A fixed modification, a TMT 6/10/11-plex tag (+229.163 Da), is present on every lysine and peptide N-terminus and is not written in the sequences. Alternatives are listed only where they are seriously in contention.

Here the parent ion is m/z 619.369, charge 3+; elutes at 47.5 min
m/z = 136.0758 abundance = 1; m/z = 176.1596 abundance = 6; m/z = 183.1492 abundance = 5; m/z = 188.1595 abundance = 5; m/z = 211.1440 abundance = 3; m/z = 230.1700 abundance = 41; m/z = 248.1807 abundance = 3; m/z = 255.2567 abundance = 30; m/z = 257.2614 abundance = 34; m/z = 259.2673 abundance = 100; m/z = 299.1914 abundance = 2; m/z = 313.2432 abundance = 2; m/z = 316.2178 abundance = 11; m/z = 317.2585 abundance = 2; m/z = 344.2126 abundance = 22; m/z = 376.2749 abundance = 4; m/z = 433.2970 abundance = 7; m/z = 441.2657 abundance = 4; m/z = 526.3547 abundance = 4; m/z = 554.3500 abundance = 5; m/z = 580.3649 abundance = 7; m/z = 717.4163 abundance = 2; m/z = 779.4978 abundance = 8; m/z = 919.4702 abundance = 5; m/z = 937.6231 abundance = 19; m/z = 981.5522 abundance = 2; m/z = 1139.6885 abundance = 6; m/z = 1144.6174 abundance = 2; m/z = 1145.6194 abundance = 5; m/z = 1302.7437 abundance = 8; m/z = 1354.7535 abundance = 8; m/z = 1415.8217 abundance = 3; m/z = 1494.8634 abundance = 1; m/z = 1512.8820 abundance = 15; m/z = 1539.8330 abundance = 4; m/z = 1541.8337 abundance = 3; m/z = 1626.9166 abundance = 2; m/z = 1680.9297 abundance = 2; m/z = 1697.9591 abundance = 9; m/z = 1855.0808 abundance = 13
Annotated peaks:
230.1700 → intact tag
344.2126 → b1
937.6231 → y4
1512.8820 → y9
316.2178 → a1
1302.7437 → y7
580.3649 → y3
433.2970 → y2
1139.6885 → y6
919.4702 → b6
554.3500 → b3
441.2657 → b2
376.2749 → y1
526.3547 → a3
1415.8217 → y8
717.4163 → b4
136.0758 → immonium Y
1494.8634 → y9-H2O
First choice: NPIYSN[Deamidated]KFGK (confidence 0.99)
PTMs: deamidation on N6 | Chemical formula: C78[13C]12H141N16[15N]3O22 | Calculated monoisotopic mass: 1855.0812 Da | Cleavages seen: 8 of 9 | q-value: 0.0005 | Stretches of unproven order: S5-N6

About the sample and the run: Species of origin: Lathyrus oleraceus subsp. oleraceus. The sample: material: seed protein isolate. The peptides result from digestion with trypsin. For these measurements the instrument was Q Exactive.